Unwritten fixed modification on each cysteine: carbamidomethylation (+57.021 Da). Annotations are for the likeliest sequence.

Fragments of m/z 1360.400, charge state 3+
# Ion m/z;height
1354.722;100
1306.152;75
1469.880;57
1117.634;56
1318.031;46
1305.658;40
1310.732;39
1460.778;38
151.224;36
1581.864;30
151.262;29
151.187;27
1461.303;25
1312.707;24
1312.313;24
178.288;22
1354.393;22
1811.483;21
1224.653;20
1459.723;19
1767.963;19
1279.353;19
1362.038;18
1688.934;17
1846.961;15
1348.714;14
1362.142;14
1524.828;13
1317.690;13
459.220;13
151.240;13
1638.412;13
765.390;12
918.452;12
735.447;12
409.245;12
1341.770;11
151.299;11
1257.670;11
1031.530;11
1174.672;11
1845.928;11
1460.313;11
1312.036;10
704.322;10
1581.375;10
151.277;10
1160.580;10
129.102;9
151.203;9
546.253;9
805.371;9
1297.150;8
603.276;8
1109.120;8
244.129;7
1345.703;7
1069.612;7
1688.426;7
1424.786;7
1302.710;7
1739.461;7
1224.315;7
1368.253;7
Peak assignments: 129.102 y1-H2O, 244.129 b2, 409.245 y3, 459.220 b5, 546.253 b6, 603.276 b7, 704.322 b8, 735.447 y12++, 805.371 b9, 918.452 b10, 1031.530 b11, 1109.120 y19-NH3++, 1117.634 y19++, 1160.580 b12, 1279.353 y35+++, 1297.150 b25-NH3++, 1305.658 b25++, 1306.152 b25++ isotope, 1310.732 y22++, 1341.770 y11, 1354.393 precursor-H2O+++, 1354.722 precursor-NH3+++, 1368.253 y23++, 1424.786 y24++, 1459.723 b15, 1460.313 y25++, 1469.880 y12, 1524.828 y26++, 1581.375 y27++, 1581.864 y27++ isotope, 1688.426 y29++, 1688.934 y29++ isotope, 1845.928 b18
Peptide call: KDGSASGTTLLEALDCILPPTRPTDKPLRLPLQDVYK
Reliability: 90%
Chemical formula: C180H300N48O57S
Theoretical neutral mass: 4078.1773 Da
Share of listed intensity explained: 56%
Species: Mus musculus
Neutral mass: 4078.178 Da
Stretches of unproven order: K1-D2, G3-A5, C16-L18, P19-D25, P27-D34, V35-K37

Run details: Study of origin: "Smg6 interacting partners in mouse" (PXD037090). Organism(s): Mus musculus. Experimental condition: material: chromatoid body from testis; genotype: control (Smg6 floxed, Ngn3-Cre negative); extract: DDX4 immunoprecipitation (chromatoid body isolation). Proteolytic enzyme: trypsin. Which instrument and fragmentation? LTQ Orbitrap Elite and HCD.